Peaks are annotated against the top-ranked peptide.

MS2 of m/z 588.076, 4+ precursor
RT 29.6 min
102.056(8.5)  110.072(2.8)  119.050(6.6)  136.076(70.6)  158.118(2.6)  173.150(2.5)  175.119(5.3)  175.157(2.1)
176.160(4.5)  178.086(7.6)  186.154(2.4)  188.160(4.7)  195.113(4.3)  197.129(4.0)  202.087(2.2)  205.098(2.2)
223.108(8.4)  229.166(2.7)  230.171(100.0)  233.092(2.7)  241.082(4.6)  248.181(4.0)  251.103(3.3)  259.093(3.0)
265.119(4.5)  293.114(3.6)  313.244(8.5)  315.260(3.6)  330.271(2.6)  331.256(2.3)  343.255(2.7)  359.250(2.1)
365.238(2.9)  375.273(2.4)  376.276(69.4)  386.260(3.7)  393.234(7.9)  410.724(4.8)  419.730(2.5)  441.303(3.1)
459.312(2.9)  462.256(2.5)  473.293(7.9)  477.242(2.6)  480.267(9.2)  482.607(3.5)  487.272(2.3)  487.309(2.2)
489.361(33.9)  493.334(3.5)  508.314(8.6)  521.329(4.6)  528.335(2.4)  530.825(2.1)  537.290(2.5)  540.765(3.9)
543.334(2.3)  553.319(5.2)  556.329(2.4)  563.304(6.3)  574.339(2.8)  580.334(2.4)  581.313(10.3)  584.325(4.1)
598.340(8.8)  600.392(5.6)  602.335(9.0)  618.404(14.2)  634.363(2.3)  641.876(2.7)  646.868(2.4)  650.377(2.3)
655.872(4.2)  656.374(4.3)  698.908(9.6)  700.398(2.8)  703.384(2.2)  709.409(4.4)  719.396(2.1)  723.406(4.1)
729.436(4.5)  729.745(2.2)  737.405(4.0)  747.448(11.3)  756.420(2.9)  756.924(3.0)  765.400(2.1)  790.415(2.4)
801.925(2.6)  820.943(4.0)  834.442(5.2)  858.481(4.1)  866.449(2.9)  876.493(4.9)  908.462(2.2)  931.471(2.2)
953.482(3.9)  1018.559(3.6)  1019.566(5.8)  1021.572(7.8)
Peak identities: y1 (376.276), y2 (489.361), y3 (618.404), y4 (747.448), y5 (876.493), y7++ (698.908), y8++ (756.420), y9++ (820.943), y11+++ (700.398), b2 (251.103), b4 (709.409), b5++ (419.730), b6 (953.482), b6++ (477.242), b7++ (655.872), b8++ (737.405), b9++ (801.925), b10++ (866.449), y1-NH3 (359.250), y3-H2O (600.392), y4-H2O (729.436), y5-H2O (858.481), b2-H2O (233.092), b5-H2O++ (410.724), b7-H2O++ (646.868), a2 (223.108), int(EE-H2O) (241.082), int(EE) (259.093), int(YE-CO) (265.119), int(YE) (293.114), int(TK[+229.1629]-H2O) (441.303), int(TK[+229.1629]) (459.312), int(DK[+229.1629]) (473.293), int(K[+229.1629]E) (487.309), int(K[+229.1629]Y-CO) (493.334), int(K[+229.1629]Y) (521.329), int(K[+229.1629]ED-H2O) (584.325), int(K[+229.1629]ED) (602.335), int(TK[+229.1629]ED) (703.384), int(EDK[+229.1629]Y) (765.400), immonium E (102.056), immonium Y (136.076), cleaved tag (230.171), b7++ isotope (656.374), y8++ isotope (756.924)
Match: YSTK[+229.1629]EDK[+229.1629]YEEEIK[+229.1629] (confidence 99%)
Chemical formula: C97[13C]12H172N19[15N]3O34 | Explained intensity: 68% | Backbone bonds with an ion: 10 of 12 | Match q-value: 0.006 | Protein match: Tropomyosin beta chain (Tpm2, P58774) | Measured neutral mass: 2348.275 Da | Order not shown by the fragments: Y1-S2, T3-K4

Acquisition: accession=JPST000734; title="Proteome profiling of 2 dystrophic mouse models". Organism: Mus musculus. The protease used was trypsin. Setup: Q Exactive, HCD.